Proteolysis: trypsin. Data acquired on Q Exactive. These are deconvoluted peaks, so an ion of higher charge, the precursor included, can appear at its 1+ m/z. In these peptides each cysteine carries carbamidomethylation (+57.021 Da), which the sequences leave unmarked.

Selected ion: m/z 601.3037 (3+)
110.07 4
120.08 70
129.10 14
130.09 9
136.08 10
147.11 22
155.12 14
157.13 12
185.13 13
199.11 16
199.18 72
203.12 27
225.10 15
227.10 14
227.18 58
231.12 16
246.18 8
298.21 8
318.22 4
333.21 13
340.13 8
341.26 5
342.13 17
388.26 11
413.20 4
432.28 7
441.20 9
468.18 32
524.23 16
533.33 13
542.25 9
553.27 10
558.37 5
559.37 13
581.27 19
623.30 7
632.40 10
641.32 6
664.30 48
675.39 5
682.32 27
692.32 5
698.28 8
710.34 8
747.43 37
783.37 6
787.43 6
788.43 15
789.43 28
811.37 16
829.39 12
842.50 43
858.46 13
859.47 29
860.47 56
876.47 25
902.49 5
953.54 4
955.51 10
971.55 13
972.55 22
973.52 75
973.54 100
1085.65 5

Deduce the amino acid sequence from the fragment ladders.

The 3+ precursor at m/z 601.3037 corresponds to a neutral mass of 1800.889 Da.

y ions: C-terminus first, starting mass water plus a proton (19.018):
y1 147.11: +128.09 = K
y2 246.18: +99.07 = V
y3 333.21: +87.03 = S
y4 432.28: +99.07 = V
y5 533.33: +101.05 = T
y6 632.40: +99.07 = V
y7 747.43: +115.03 = D
y8 876.47: +129.04 = E
y9 973.52: +97.05 = P
Subtracting the last y ion from MH+: 828.38 = a gap (residues unknown)

The b series is read from the N-terminus and starts from a proton (1.007):
b2 225.10: +224.09 = possibly H + S
b3 340.13: +115.03 = D
b4 468.18: +128.05 = Q
b5 581.27: +113.09 = L/I
b6 682.32: +101.05 = T
b7 829.39: +147.07 = F

Combined: <224.09>DQLTFPEDVTVSVK. These steps give only the mass of each gap. Mass does not tell L from I, so L stands for either.

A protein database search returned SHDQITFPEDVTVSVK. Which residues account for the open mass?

- SH: calculated 224.091, observed 224.09
Peptide mass: 1800.889 Da (calculated).

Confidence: high, 99%
Peak identities: y1+ at 147.11, y2+ at 246.18, y3+ at 333.21, y4+ at 432.28, y5+ at 533.33, y6+ at 632.40, y7+ at 747.43, y8+ at 876.47, y9+ at 973.52, b2+ at 225.10, b3+ at 340.13, b4+ at 468.18, b5+ at 581.27, b6+ at 682.32, b7+ at 829.39, y1-H2O+ at 129.10, y1-NH3+ at 130.09, y8-H2O+ at 858.46, y9-H2O+ at 955.51, b6-H2O+ at 664.30, b7-H2O+ at 811.37, a5+ at 553.27, internal-PED at 342.13, internal-PEDV at 441.20, internal-PEDVTV at 641.32, imm. H at 110.07, imm. F at 120.08